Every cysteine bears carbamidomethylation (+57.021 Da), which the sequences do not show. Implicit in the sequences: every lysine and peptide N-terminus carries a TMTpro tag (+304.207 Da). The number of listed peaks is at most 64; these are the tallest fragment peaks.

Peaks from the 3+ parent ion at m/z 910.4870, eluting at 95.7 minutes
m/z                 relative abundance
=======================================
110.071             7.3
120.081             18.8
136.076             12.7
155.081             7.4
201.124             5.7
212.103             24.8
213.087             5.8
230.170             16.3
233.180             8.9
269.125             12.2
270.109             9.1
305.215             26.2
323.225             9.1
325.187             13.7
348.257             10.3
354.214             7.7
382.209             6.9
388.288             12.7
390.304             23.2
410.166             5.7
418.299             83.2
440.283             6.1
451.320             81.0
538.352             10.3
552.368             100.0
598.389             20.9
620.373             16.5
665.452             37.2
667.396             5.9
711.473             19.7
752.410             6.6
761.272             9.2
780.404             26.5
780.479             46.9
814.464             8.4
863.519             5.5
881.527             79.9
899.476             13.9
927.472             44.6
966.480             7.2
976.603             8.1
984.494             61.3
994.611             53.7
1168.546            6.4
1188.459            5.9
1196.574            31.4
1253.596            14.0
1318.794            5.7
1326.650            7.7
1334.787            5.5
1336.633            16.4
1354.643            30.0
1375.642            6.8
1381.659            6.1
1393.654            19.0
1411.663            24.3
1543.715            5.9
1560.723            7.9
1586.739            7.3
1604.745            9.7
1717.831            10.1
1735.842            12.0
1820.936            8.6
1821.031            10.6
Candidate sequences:
#1 IW(ox)CFGPDGTGPNILTDITK (probable)
Modified residues: oxidation on W2
Formula: C111[13C]14H195N25[15N]4O36S
Calculated mass: 2728.4391 Da
Precursor error: +0.0 ppm
Bond coverage: 15 of 18
Residues whose order the peaks leave open: P6-D7, P11-I13
Fragment ions:
imm(F): 120.081
int(GP): 155.081
int(PN): 212.103
int(PD): 213.087
int(GPN): 269.125
int(GPD): 270.109
intact tag: 305.215
int(PNI): 325.187
int(GPNI): 382.209
a1: 390.304
b1: 418.299
y1: 451.320
y2: 552.368
b2: 620.373
y3: 665.452
a3: 752.410
b3: 780.404
y4: 780.479
y5-H2O: 863.519
y5: 881.527
a4: 899.476
b4: 927.472
b5-H2O: 966.480
y6-H2O: 976.603
b5: 984.494
y6: 994.611
b7: 1196.574
b8: 1253.596
y9: 1318.794
a9: 1326.650
b9-H2O: 1336.633
b9: 1354.643
b10-H2O: 1393.654
b10: 1411.663
b12-H2O: 1604.745
b13-H2O: 1717.831
b13: 1735.842

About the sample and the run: Derived from Rattus norvegicus. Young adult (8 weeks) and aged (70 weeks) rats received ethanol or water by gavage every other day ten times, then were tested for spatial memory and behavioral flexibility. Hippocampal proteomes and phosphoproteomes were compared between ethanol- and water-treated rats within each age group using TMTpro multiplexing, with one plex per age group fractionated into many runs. The sample: material: hippocampus; time: aged (70 weeks old at start); tmt mix: ethanol gavage and water gavage rats; fraction: 10. The enzyme used for digestion was trypsin. Spectra from Q Exactive HF.